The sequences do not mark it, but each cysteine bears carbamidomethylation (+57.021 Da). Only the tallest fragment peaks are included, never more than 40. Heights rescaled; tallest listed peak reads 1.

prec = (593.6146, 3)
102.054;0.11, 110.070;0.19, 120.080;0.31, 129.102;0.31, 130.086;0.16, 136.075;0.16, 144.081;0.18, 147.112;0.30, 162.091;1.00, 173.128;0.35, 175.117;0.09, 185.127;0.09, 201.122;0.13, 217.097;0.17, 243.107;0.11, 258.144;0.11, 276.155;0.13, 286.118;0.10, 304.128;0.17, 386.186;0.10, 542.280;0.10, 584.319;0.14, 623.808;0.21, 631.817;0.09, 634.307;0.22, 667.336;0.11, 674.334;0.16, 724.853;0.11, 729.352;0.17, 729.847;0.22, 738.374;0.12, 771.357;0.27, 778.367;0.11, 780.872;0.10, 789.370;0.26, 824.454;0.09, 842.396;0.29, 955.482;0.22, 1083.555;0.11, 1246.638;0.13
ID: (+42.01)-FNQTYQLAHGTAEEK [secure]
Matched intensity: 73%
Bond coverage: 10 of 14
Protein's organism: Homo sapiens
Measured neutral mass: 1777.822 Da
Peaks accounted for:
102.054;0.11 E immonium, 110.070;0.19 H immonium, 120.080;0.31 F immonium, 129.102;0.31 y1-H2O, 130.086;0.16 y1-NH3, 136.075;0.16 Y immonium, 144.081;0.18 unknown, 147.112;0.30 y1, 162.091;1.00 a1, 173.128;0.35 unknown, 175.117;0.09 unknown, 185.127;0.09 internal LA, 201.122;0.13 unknown, 217.097;0.17 unknown, 243.107;0.11 internal NQ, 258.144;0.11 y2-H2O, 276.155;0.13 y2, 286.118;0.10 b2-H2O, 304.128;0.17 b2, 386.186;0.10 y7++, 542.280;0.10 y10++, 584.319;0.14 unknown, 623.808;0.21 y11++, 631.817;0.09 unknown, 634.307;0.22 y6, 667.336;0.11 unknown, 674.334;0.16 y12++, 724.853;0.11 unknown, 729.352;0.17 y13-H2O++, 729.847;0.22 y13-NH3++, 738.374;0.12 y13++, 771.357;0.27 y7, 778.367;0.11 unknown, 780.872;0.10 unknown, 789.370;0.26 unknown, 824.454;0.09 unknown, 842.396;0.29 y8, 955.482;0.22 y9, 1083.555;0.11 y10, 1246.638;0.13 unknown

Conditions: The specimen is from Homo sapiens. Protease for the digest: trypsin. Fragmentation | HCD.